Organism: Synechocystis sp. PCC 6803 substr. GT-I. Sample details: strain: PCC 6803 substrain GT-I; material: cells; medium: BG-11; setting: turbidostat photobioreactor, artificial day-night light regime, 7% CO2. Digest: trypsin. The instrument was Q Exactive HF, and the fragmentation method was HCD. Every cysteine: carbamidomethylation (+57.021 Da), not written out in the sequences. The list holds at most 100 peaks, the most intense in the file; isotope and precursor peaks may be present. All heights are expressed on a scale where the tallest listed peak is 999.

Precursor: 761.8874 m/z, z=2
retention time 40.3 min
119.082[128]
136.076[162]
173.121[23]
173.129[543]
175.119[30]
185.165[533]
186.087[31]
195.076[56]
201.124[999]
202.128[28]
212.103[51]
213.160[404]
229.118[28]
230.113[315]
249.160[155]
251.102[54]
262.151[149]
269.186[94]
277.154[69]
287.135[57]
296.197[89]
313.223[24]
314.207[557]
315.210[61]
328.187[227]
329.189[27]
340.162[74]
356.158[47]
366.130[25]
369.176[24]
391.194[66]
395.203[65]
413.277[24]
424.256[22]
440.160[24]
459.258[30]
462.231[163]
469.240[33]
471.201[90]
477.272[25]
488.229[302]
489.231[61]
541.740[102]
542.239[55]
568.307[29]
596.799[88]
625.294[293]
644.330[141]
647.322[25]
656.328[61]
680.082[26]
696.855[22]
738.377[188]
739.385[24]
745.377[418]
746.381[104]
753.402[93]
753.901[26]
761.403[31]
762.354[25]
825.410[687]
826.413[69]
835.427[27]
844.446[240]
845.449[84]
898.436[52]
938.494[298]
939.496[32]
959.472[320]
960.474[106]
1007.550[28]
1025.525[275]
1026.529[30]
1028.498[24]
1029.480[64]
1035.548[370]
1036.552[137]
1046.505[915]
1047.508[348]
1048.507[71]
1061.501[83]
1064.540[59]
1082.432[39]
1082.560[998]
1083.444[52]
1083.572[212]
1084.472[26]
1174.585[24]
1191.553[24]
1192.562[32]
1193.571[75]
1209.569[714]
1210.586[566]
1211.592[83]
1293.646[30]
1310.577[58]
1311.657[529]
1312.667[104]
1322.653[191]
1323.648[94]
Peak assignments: no assignments
Sequence: unidentified